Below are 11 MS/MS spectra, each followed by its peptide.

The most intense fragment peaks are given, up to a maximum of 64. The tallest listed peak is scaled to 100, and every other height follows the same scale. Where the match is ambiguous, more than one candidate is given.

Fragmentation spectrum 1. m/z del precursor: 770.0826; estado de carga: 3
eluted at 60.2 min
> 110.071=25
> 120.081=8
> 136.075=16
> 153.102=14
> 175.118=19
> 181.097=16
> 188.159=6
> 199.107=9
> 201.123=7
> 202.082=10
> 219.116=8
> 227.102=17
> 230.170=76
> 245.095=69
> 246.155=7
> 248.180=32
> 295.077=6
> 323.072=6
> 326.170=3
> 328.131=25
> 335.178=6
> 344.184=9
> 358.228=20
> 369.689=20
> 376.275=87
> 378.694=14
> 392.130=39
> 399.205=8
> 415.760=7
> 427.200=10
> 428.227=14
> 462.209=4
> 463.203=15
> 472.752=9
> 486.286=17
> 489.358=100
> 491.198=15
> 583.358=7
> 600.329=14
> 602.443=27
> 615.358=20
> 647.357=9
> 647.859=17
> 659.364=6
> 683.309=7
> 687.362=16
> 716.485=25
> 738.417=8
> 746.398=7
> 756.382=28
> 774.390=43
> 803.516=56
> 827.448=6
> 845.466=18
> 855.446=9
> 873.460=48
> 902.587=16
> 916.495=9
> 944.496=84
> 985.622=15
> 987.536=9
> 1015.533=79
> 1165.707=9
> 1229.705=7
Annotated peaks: 376.28 (y1 +K(+229.16)), 489.36 (y2 +L), 602.44 (y3 +I), 716.49 (y4 +N), 803.52 (y5 +S), 902.59 (y6 +V), 647.36 (y9^2+ +PM(+15.99)M(+15.99)), 358.23 (b1 +(+229.16)-Q), 486.29 (b2 +Q), 600.33 (b3 +N), 687.36 (b4 +S), 774.39 (b5 +S), 873.46 (b6 +V), 944.50 (b7 +A), 1015.53 (b8 +A), 985.62 (y7-64), 1229.71 (y9-64), 615.36 (y9-64^2+), 756.38 (b5-18), 855.45 (b6-18), 659.36 (a4), 746.40 (a5), 845.47 (a6), 987.54 (a8), 202.08 (internal NS), 245.10 (internal PM(+15.99)), 295.08 (internal M(+15.99)M(+15.99)), 392.13 (internal PM(+15.99)M(+15.99)), 491.20 (internal PM(+15.99)M(+15.99)V), 230.17 (whole tag)
Leading candidate: (+229.16)-QQNSSVAAPM(+15.99)M(+15.99)VSNILK(+229.16) - 0.99
Taxon: Mus musculus

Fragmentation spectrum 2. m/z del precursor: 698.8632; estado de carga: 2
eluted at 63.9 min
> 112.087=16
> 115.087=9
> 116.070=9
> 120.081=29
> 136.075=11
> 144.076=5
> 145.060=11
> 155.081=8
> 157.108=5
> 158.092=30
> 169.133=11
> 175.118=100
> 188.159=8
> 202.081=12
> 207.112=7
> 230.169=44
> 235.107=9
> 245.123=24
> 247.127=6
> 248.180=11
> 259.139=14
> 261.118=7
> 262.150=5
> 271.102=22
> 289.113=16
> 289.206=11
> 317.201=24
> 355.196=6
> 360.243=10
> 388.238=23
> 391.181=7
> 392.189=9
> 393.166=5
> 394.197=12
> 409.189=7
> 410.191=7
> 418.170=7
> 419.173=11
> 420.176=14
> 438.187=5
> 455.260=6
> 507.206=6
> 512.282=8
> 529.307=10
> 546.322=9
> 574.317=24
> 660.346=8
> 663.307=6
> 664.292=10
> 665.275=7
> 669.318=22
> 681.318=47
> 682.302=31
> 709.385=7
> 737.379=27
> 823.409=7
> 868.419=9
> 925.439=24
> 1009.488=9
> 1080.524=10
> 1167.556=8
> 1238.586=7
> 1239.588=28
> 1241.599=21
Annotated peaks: 175.12 (y1 +R), 529.31 (y5), 660.35 (y6 +M), 823.41 (y7 +Y), 1009.49 (y8 +W), 1080.52 (y9 +A), 317.20 (b1 +(+229.16)-S), 388.24 (b2 +A), 574.32 (b3 +W), 737.38 (b4 +Y), 868.42 (b5 +M), 925.44 (b6 +G), 157.11 (y1-18), 158.09 (y1-17), 259.14 (y2-17), 455.26 (y4-17), 512.28 (y5-17), 289.21 (a1), 360.24 (a2), 546.32 (a3), 709.39 (a4), 355.20 (internal GPVT), 112.09 (immonium R-17), 136.08 (immonium Y), 230.17 (whole tag)
Leading candidate: (+229.16)-SAWYMGPVTR - 0.99
Taxon: Mus musculus

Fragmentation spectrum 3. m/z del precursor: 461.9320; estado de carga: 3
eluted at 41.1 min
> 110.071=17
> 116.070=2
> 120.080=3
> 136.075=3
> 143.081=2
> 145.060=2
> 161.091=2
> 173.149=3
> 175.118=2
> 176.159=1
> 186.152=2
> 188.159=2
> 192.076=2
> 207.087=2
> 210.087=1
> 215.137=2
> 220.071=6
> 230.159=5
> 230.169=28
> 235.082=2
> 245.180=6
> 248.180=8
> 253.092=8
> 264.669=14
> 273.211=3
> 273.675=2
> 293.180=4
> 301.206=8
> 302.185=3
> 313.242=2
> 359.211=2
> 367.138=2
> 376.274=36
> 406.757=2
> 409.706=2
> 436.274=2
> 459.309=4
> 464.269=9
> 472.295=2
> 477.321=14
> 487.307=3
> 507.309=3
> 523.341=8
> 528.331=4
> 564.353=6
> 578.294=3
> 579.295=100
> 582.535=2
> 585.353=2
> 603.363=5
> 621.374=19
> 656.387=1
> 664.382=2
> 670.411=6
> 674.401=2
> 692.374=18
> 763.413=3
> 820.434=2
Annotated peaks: 376.27 (y1 +K(+229.16)), 477.32 (y2 +T), 564.35 (y3 +S), 621.37 (y4 +G), 301.21 (b1 +(+229.16)-A), 464.27 (b2 +Y), 579.30 (b3 +D), 692.37 (b4 +I), 763.41 (b5 +A), 820.43 (b6 +G), 459.31 (y2-18), 230.16 (y2-18^2+), 273.68 (y3-18^2+), 603.36 (y4-18), 302.19 (y4-18^2+), 674.40 (y5-18), 273.21 (a1), 436.27 (a2), 664.38 (a4), 145.06 (internal GS), 136.08 (immonium Y), 230.17 (whole tag)
Leading candidate: (+229.16)-AYDIAGSTK(+229.16) - 0.99
Taxon: Mus musculus

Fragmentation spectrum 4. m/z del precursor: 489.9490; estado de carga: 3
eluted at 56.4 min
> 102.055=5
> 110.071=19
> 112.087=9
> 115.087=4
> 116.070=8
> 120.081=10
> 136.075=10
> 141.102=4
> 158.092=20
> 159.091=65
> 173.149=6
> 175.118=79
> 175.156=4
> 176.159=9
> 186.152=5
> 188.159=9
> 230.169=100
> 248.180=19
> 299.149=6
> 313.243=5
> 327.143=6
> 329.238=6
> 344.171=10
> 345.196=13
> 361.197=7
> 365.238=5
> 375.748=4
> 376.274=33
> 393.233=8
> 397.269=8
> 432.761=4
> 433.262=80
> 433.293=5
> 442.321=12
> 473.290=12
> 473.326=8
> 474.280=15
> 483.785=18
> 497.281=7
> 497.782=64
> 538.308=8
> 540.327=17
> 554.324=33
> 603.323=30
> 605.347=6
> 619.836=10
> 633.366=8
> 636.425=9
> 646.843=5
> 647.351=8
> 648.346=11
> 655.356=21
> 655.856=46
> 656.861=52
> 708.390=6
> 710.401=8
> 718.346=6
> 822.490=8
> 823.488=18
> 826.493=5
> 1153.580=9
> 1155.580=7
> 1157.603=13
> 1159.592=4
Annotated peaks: 175.12 (y1 +R), 361.20 (y2 +W), 474.28 (y3 +L), 603.32 (y4 +E), 718.35 (y5 +D), 538.31 (y6^2+ +K(+229.16)), 393.23 (b1 +(+229.16)-Y), 375.75 (b2^2+ +K(+229.16)), 433.26 (b3^2+ +D), 497.78 (b4^2+ +E), 554.32 (b5^2+ +L), 158.09 (y1-17), 344.17 (y2-17), 365.24 (a1), 473.29 (internal K(+229.16)D), 102.06 (immonium E), 112.09 (immonium R-17), 136.08 (immonium Y), 159.09 (immonium W), 230.17 (whole tag)
Leading candidate: (+229.16)-YK(+229.16)DELWR - 0.99
Taxon: Mus musculus

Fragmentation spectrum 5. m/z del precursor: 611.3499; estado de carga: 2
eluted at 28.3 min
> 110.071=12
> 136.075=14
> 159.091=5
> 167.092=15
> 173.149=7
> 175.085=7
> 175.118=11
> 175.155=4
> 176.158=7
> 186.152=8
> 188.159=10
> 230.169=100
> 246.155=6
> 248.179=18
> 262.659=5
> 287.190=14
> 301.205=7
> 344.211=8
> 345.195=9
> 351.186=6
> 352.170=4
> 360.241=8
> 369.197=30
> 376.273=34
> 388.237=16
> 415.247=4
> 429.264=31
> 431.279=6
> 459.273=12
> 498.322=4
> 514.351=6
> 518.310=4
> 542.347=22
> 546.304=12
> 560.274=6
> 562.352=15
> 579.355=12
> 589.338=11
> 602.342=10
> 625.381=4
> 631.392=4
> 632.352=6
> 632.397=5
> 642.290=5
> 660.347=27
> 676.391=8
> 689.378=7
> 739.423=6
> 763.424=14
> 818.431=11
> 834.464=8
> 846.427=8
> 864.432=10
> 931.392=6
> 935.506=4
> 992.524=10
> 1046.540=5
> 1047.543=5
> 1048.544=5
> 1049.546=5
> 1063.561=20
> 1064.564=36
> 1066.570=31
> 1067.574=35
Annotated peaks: 376.27 (y1 +K(+229.16)), 562.35 (y2 +W), 676.39 (y3 +N), 763.42 (y4 +S), 834.46 (y5 +A), 935.51 (y6 +T), 287.19 (b1 +(+229.16)-G), 388.24 (b2 +T), 459.27 (b3 +A), 546.30 (b4 +S), 660.35 (b5 +N), 846.43 (b6 +W), 360.24 (a2), 431.28 (a3), 518.31 (a4), 632.35 (a5), 818.43 (a6), 602.34 (parent-18^2+), 159.09 (immonium W), 230.17 (whole tag)
Leading candidate: (+229.16)-GTASNWK(+229.16) - 0.99
Taxon: Mus musculus

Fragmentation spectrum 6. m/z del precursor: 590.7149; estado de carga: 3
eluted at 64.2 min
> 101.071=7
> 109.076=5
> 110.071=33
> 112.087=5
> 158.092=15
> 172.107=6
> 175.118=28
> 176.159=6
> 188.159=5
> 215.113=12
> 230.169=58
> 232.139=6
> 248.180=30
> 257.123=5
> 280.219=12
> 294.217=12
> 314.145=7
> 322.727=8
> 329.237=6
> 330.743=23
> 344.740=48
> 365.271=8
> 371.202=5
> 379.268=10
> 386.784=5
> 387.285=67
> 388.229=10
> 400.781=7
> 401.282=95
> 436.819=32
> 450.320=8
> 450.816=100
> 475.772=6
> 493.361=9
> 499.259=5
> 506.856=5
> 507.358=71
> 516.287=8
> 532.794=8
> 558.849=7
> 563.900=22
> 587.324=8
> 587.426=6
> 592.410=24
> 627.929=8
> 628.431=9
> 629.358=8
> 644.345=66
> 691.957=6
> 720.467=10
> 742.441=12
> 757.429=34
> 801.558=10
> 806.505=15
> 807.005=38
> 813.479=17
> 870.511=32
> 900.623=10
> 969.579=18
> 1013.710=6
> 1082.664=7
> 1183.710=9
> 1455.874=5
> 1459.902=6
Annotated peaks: 175.12 (y1 +R), 232.14 (y2 +G), 388.23 (y4 +GV), 516.29 (y5 +Q), 587.32 (y6 +A), 644.35 (y7 +G), 757.43 (y8 +I), 870.51 (y9 +L), 969.58 (y10 +V), 1082.66 (y11 +L), 1183.71 (y12 +T), 587.43 (b1 +(+229.16)-K(+229.16)), 294.22 (b1^2+), 344.74 (b2^2+ +T), 801.56 (b3 +L), 401.28 (b3^2+), 900.62 (b4 +V), 450.82 (b4^2+), 1013.71 (b5 +L), 507.36 (b5^2+), 563.90 (b6^2+ +I), 592.41 (b7^2+ +G), 627.93 (b8^2+ +A), 691.96 (b9^2+ +Q), 720.47 (b10^2+ +G), 158.09 (y1-17), 215.11 (y2-17), 371.20 (y4-17), 499.26 (y5-17), 257.12 (internal GAQ), 314.15 (internal GAQG), 101.07 (immonium Q), 112.09 (immonium R-17), 230.17 (whole tag), 628.43 (b8^2+ M+1)
Leading candidate: (+229.16)-K(+229.16)TLVLIGAQGVGR - 0.99

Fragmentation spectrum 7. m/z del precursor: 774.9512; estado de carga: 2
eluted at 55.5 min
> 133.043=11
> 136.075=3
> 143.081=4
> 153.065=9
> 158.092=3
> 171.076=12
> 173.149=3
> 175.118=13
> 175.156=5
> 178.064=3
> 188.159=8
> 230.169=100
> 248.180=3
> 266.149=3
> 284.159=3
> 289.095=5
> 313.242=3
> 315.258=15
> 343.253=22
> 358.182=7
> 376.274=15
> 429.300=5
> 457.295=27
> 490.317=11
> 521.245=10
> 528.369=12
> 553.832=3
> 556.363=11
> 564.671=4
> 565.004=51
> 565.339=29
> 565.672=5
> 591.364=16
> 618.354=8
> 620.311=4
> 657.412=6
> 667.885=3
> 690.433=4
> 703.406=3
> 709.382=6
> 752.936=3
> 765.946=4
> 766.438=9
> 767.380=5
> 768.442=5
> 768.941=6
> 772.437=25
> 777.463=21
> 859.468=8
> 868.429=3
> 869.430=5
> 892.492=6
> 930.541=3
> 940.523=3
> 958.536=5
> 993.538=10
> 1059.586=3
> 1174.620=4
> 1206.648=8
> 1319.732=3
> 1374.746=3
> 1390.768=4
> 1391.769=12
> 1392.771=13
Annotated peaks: 376.27 (y1 +K(+229.16)), 490.32 (y2 +N), 591.36 (y3 +T), 690.43 (y4 +V), 777.46 (y5 +S), 892.49 (y6 +D), 993.54 (y7 +T), 1206.65 (y9 +NV), 343.25 (b1 +(+229.16)-L), 457.30 (b2 +N), 556.36 (b3 +V), 657.41 (b4 +T), 772.44 (b5 +D), 859.47 (b6 +S), 958.54 (b7 +V), 1059.59 (b8 +T), 940.52 (b7-18), 315.26 (a1), 429.30 (a2), 528.37 (a3), 930.54 (a7), 765.95 (parent-18^2+), 766.44 (parent-17^2+), 230.17 (whole tag)
Leading candidate: (+229.16)-LNVTDSVTNK(+229.16) - 0.99
Taxon: Mus musculus

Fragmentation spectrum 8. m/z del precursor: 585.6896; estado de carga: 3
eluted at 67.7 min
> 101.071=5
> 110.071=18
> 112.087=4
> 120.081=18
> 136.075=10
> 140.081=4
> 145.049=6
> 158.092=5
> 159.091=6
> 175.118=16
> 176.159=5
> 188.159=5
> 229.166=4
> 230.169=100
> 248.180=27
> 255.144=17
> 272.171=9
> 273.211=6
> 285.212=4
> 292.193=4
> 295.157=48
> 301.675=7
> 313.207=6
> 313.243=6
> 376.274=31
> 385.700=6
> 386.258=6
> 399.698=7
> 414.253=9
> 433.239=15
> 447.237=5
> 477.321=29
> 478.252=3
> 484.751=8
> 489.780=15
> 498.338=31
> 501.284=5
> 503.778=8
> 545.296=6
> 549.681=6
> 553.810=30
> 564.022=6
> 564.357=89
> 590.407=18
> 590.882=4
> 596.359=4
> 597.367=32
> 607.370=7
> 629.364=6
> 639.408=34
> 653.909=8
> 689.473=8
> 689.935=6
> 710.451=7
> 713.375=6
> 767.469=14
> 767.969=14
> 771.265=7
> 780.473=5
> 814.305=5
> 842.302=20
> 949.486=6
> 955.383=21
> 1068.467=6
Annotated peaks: 175.12 (y1 +R), 272.17 (y2 +P), 498.34 (y4 +LL), 590.88 (y8^2+), 639.41 (y9^2+ +P), 689.94 (y10^2+ +T), 478.25 (b2 +(+229.16)-M(+15.99)T), 629.36 (b7^2+), 158.09 (y1-17), 255.14 (y2-17), 414.25 (b2-64), 564.36 (parent-64^3+), 112.09 (immonium R-17), 230.17 (whole tag)
Leading candidate: (+229.16)-M(+15.99)TPPIK(+229.16)DLLPR - 0.90
Taxon: Mus musculus

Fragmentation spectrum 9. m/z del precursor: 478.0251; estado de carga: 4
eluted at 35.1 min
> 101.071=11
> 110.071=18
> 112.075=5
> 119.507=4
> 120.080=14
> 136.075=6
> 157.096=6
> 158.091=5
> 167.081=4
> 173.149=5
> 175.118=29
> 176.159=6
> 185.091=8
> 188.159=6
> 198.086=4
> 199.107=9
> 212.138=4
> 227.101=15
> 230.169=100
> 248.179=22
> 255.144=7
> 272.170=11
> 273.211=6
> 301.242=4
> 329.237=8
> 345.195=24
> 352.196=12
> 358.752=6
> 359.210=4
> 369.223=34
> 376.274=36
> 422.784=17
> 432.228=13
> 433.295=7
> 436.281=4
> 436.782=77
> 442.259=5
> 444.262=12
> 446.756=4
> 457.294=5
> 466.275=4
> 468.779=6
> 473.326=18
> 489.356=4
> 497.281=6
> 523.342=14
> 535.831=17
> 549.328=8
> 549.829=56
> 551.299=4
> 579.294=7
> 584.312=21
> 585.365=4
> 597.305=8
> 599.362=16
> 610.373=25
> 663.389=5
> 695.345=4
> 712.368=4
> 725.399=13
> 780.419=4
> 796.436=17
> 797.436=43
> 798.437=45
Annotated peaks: 175.12 (y1 +R), 272.17 (y2 +P), 369.22 (y3 +P), 497.28 (y4 +Q), 584.31 (y5 +S), 712.37 (y6 +Q), 329.24 (b1 +(+229.16)-V), 444.26 (b2 +D), 436.78 (b4^2+ +AK(+229.16)), 549.83 (b6^2+ +PE), 599.36 (b7^2+ +V), 663.39 (b8^2+ +Q), 158.09 (y1-17), 255.14 (y2-17), 352.20 (y3-17), 695.35 (y6-17), 301.24 (a1), 101.07 (immonium Q), 230.17 (whole tag)
Leading candidate: (+229.16)-VDAK(+229.16)PEVQSQPPR - 0.99
Taxon: Mus musculus

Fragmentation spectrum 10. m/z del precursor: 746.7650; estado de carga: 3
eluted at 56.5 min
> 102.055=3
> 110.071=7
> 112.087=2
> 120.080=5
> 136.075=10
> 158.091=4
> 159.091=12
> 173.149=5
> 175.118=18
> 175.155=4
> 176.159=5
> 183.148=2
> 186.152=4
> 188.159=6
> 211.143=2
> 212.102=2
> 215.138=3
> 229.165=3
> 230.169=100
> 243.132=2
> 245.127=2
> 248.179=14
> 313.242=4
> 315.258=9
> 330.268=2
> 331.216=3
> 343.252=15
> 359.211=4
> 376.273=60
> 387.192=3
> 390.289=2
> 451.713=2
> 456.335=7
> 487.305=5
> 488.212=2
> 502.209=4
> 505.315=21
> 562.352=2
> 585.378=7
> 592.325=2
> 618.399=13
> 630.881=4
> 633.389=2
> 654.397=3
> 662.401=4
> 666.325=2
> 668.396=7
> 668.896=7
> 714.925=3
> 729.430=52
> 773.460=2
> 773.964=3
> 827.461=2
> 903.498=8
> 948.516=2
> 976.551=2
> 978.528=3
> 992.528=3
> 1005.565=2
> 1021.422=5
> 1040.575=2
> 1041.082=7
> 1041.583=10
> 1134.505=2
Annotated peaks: 175.12 (y1 +R), 903.50 (y7), 630.88 (y8^2+ +K(+229.16)), 827.46 (y11^2+ +YTE), 948.52 (y13^2+ +LE), 343.25 (b1 +(+229.16)-L), 456.34 (b2 +L), 585.38 (b3 +E), 978.53 (b6 +YTE), 668.40 (b7^2+ +K(+229.16)), 773.46 (b9^2+ +PL), 158.09 (y1-17), 315.26 (a1), 102.06 (immonium E), 112.09 (immonium R-17), 136.08 (immonium Y), 230.17 (whole tag), 668.90 (b7^2+ M+1), 773.96 (b9^2+ M+1)
Leading candidate: (+229.16)-LLEYTEK(+229.16)PLYQNLR - 0.99
Taxon: Mus musculus

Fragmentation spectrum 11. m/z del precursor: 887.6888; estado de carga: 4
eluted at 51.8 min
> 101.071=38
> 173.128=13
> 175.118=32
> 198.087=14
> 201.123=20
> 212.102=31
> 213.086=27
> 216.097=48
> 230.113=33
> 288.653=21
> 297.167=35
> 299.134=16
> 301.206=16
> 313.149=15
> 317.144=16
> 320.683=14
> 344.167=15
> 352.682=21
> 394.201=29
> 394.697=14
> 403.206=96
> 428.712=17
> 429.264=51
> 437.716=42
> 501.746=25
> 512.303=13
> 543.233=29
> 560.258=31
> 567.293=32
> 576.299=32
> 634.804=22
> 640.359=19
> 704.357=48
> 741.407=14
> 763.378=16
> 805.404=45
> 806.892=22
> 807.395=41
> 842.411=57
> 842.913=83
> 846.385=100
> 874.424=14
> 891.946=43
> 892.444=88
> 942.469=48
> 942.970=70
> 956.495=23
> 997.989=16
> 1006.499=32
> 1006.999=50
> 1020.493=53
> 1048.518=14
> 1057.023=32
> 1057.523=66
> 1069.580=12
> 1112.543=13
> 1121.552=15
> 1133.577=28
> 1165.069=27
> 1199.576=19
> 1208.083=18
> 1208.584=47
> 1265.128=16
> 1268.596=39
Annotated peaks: 175.12 (y1 +R), 560.26 (y4 +PC(+57.02)Q), 846.39 (y7 +SAQ), 1268.60 (y11), 634.80 (y11^2+), 763.38 (y13^2+ +TR), 806.89 (y14^2+ +S), 842.41 (y15^2+ +A), 891.95 (y16^2+ +V), 942.47 (y17^2+ +T), 1006.50 (y18^2+ +Q), 1057.02 (y19^2+ +T), 1208.08 (y22^2+ +SSQ), 301.21 (b1 +(+229.16)-A), 429.26 (b2 +Q), 576.30 (b3 +M(+15.99)), 704.36 (b4 +Q), 805.40 (b5 +T), 892.44 (b6 +S), 1020.49 (b7 +Q), 1133.58 (b8 +L), 543.23 (y4-17), 997.99 (y18-17^2+), 1048.52 (y19-17^2+), 1112.54 (y20-17^2+), 1199.58 (y22-17^2+), 512.30 (b3-64), 640.36 (b4-64), 741.41 (b5-64), 874.42 (b6-18), 956.50 (b7-64), 1069.58 (b8-64), 173.13 (internal LS-28), 198.09 (internal SQ-18), 201.12 (internal LS), 212.10 (internal QT-18), 216.10 (internal SQ), 230.11 (internal QT), 299.13 (internal QTS-18), 317.14 (internal QTS), 101.07 (immonium Q), 807.40 (y14^2+ M+1), 842.91 (y15^2+ M+1), 942.97 (y17^2+ M+1), 1007.00 (y18^2+ M+1), 1057.52 (y19^2+ M+1), 1208.58 (y22^2+ M+1)
Leading candidate: (+229.16)-AQM(+15.99)QTSQLSSQTQTVASTRPPLDSAQPC(+57.02)QR - 0.99
Taxon: Mus musculus

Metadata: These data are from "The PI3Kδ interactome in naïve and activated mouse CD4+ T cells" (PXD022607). Sample organism: Mus musculus. Sample conditions: material: CD4+ T cell blasts; extract: streptavidin affinity purification; mixed: p110δ-AviTag vs control pull-down, unstimulated vs TCR-stimulated. Digestion protease: trypsin. Which instrument and fragmentation? Q Exactive Plus and HCD.